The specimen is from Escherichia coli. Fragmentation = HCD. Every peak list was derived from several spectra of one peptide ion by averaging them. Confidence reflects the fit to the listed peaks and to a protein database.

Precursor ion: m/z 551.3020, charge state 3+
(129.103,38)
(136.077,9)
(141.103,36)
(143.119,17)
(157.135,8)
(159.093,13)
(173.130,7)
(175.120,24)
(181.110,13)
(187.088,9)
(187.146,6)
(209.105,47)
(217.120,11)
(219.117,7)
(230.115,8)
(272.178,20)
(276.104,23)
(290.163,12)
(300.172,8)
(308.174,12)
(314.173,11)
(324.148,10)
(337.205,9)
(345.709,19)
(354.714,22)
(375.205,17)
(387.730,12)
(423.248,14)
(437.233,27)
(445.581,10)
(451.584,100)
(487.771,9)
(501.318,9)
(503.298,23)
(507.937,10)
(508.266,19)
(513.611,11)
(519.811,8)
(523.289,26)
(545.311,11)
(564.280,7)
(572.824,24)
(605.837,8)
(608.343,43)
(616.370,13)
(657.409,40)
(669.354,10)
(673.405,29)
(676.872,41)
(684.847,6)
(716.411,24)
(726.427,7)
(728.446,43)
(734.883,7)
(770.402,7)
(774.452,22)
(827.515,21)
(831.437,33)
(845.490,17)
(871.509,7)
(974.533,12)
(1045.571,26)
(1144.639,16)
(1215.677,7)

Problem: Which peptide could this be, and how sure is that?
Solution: LWHAVAEATGLKAER
Estimated probability: 99%
Could also be: none

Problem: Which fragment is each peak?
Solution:
451.584  y13^3
209.105  internal-HA
608.343  y12^2
676.872  y13^2
673.405  y6
437.233  b3
523.289  y10^2
1045.571  y10
572.824  y11^2
175.120  y1
503.298  y4
774.452  y7
272.178  a2
508.266  b4
845.490  y8
375.205  y3
1144.639  y11
423.248  y8^2
181.110  internal-HA-CO
159.093  Imm-W
308.174  internal-HAV
974.533  y9
387.730  y7^2
513.611  y14^3
324.148  internal-WH
487.771  y9^2
337.205  y6^2
300.172  b2
230.115  internal-ATG
1215.677  y12
219.117  b3^2